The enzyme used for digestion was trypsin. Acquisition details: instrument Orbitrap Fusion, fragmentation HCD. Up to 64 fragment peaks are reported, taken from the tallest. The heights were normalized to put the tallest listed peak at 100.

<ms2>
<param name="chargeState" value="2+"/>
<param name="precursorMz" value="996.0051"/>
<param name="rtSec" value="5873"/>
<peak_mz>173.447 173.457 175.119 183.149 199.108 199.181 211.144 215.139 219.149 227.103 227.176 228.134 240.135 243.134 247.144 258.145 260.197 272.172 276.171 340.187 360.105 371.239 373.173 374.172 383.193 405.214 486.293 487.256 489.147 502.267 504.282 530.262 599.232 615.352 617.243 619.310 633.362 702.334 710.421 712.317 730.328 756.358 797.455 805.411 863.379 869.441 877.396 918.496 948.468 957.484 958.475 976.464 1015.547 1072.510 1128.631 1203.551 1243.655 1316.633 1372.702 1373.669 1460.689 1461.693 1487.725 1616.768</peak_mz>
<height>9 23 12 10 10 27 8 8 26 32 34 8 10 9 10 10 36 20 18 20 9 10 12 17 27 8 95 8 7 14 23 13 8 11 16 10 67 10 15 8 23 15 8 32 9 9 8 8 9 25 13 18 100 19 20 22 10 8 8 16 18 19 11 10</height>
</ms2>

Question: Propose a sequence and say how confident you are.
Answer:
1. VFKEDEDLPIGDFPEIK (99%)

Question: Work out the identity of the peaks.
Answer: internal LP-CO at 183.149 | internal PE-CO at 199.108 | internal LP at 211.144 | internal EI-CO at 215.139 | a2 at 219.149 | internal PE at 227.103 | internal KE-H2O at 240.135 | internal EI at 243.134 | b2 at 247.144 | internal KE at 258.145 | y2 at 260.197 | internal FK at 276.171 | internal PEI at 340.187 | internal DED at 360.105 | internal KED at 373.173 | internal FPE at 374.172 | internal PIGD at 383.193 | internal FKE at 405.214 | y4 at 486.293 | b4-NH3 at 487.256 | internal EDED at 489.147 | b4 at 504.282 | internal PIGDF at 530.262 | y5-H2O at 615.352 | b5 at 619.310 | y5 at 633.362 | y7 at 805.411 | b7 at 863.379 | y8 at 918.496 | a8 at 948.468 | b8 at 976.464 | y9 at 1015.547 | y10 at 1128.631 | y11 at 1243.655 | y12 at 1372.702 | y13 at 1487.725 | y14 at 1616.768

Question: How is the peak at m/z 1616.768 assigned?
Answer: That's y14 at m/z 1616.768, in other words the last 14 residues (EDEDLPIGDFPEIK), charge 1+.

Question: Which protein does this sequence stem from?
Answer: DNA topoisomerase 1 (topA, D5RCN1), residues 422 to 438.

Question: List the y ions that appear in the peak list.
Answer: y2, y4, y5, y7, y8, y9, y10, y11, y12, y13 and y14.

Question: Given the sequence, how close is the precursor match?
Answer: The calculated value is m/z 996.0040, and the resulting error is +1.1 ppm.